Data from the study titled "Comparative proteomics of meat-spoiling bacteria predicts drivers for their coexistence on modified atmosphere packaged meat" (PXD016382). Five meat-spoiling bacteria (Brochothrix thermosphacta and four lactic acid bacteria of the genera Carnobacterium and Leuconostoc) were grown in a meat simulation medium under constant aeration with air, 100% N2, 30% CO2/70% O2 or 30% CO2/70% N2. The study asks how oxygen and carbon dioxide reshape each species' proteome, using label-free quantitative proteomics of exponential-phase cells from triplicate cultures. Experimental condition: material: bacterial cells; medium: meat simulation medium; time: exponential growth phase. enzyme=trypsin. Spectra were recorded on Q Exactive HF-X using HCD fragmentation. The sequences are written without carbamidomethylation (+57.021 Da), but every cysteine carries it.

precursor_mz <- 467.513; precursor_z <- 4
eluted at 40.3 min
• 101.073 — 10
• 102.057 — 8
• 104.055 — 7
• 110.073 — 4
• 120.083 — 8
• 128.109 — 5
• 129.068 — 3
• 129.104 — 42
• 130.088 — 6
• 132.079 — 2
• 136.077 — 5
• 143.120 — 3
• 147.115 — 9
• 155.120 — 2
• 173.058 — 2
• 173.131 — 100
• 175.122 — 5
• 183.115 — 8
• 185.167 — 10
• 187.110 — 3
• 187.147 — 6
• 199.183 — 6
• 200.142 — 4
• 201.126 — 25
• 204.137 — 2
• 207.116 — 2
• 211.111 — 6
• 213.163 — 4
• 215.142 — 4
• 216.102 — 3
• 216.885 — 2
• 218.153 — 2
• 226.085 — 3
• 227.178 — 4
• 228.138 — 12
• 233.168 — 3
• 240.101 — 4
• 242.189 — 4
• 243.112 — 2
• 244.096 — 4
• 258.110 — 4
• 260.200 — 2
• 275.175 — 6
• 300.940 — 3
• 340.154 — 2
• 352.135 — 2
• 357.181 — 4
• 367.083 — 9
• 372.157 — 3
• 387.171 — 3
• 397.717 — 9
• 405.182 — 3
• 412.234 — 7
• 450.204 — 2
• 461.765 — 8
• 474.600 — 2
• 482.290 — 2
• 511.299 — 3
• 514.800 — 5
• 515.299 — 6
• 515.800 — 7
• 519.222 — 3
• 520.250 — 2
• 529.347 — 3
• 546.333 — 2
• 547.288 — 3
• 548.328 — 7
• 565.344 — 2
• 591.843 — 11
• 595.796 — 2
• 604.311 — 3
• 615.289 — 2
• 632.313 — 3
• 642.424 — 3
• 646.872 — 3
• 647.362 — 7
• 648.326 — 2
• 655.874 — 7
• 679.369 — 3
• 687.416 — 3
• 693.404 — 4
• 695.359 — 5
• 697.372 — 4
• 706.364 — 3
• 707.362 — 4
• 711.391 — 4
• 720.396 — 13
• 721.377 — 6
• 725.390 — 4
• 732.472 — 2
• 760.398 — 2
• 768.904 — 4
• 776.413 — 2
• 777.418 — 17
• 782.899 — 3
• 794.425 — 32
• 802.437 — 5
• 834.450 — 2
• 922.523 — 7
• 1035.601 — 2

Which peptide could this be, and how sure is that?
TVLNEQFIKPGEVHGAK
Assignment confidence: very strong, 99%

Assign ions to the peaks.
147.115 is y1, 218.153 is y2, 275.175 is y3, 412.234 is y4, 697.372 is y7, 794.425 is y8, 397.717 is y8(2+), 922.523 is y9, 461.765 is y9(2+), 1035.601 is y10, 591.843 is y11(2+), 655.874 is y12(2+), 720.396 is y13(2+), 777.418 is y14(2+), 201.126 is b2, 129.104 is y1-H2O, 130.088 is y1-NH3, 200.142 is y2-H2O, 776.413 is y8-H2O, 646.872 is y12-H2O(2+), 647.362 is y12-NH3(2+), 711.391 is y13-H2O(2+), 768.904 is y14-NH3(2+), 183.115 is b2-H2O, 173.131 is a2, 129.068 is internal GA, 185.167 is internal VL-CO, 213.163 is internal VL, 216.102 is internal NE-CO, 226.085 is internal NE-H2O, 228.138 is internal LN, 240.101 is internal EQ-H2O, 242.189 is internal IK, 244.096 is internal NE, 258.110 is internal EQ, 357.181 is internal LNE, 372.157 is internal NEQ, 387.171 is internal EQF-H2O, 405.182 is internal EQF, 101.073 is Imm-Q, 102.057 is Imm-E, 110.073 is Imm-H, 120.083 is Imm-F

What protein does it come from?
Cysteine protease StiP family protein (RAK27_13165, A0AAW9JSV1, Carnobacterium maltaromaticum), residues 235 to 251.

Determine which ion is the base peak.
m/z 173.131, ion a2, the first 2 residues (TV), charge 1+, minus CO.